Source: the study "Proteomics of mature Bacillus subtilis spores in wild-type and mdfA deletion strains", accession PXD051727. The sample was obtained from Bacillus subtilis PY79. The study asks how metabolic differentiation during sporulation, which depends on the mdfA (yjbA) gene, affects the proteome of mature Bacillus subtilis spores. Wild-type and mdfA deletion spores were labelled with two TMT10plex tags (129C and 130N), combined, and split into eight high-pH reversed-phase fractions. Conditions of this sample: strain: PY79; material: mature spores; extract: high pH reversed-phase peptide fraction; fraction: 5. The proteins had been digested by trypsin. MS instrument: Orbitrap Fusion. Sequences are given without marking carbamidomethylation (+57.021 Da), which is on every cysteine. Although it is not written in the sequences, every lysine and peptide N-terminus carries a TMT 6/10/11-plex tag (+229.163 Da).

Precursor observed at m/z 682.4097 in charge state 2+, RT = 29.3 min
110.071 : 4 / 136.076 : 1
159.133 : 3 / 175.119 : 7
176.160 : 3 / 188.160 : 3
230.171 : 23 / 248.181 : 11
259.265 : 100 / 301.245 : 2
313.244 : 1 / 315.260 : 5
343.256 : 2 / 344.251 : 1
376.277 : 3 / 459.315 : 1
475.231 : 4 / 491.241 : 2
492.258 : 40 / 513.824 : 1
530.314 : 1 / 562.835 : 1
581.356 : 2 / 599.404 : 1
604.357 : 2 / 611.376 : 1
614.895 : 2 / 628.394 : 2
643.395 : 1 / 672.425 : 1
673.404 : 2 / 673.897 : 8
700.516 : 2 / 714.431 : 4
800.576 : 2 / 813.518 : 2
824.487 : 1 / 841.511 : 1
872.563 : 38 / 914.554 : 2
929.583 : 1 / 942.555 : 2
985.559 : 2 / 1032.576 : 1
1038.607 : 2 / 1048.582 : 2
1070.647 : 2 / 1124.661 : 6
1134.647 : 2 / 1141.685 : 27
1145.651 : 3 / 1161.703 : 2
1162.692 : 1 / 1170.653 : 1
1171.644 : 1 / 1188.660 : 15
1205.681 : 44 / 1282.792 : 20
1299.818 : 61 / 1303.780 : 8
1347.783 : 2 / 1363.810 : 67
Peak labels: imm. Y at 136.076, y1+ at 175.119, intact tag at 230.171, a1+ at 315.260, b1+ at 343.256, y4-NH3+ at 475.231, y4+ at 492.258, b6++ at 513.824, prec-H2O++ at 673.404, prec-NH3++ at 673.897, b2+ at 700.516, b4+ at 872.563, b5+ at 929.583, prec+ at 1363.810
Proposed peptides: {"IKGN(+0.98)GPYR": "secure"}
Modified residues: deamidation on N4
Calculated mass: 1362.8025 Da
Precursor mass error: +1.7 ppm
Backbone bonds with an ion: 6 of 7
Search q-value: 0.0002
Source protein: Uncharacterized protein YojF (yojF, O31858)
Protein's organism: Bacillus subtilis
Residues whose order the peaks leave open: G3-N4